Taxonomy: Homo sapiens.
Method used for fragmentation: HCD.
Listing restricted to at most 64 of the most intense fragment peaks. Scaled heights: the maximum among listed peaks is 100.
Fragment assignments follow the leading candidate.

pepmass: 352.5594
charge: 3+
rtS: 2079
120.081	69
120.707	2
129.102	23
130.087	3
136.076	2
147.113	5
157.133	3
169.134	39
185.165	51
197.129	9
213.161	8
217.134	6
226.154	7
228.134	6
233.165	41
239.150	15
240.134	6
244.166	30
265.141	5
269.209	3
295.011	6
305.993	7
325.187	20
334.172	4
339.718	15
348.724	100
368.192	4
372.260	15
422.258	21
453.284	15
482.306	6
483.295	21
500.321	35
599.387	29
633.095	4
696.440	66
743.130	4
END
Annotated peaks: y1 = 147.113, y2 = 244.166, y3 = 372.260, y4 = 500.321, y5 = 599.387, y6 = 696.440, y6(2+) = 348.724, y7(2+) = 422.258, b2 = 213.161, y1-18 = 129.102, y1-17 = 130.087, y2-18 = 226.154, y4-18 = 482.306, y4-17 = 483.295, a2 = 185.165, internal PV-28 = 169.134, internal PV = 197.129, internal VQ = 228.134, internal PVQ = 325.187, internal PVQK = 453.284, imm F = 120.081
Proposed peptides: {"VLFPVQKPK": "99%"}
Modifications: none; Calculated mass: 1054.6539 Da; Matched intensity: 82%; Bond coverage: 7 of 8; Protein's organism: Homo sapiens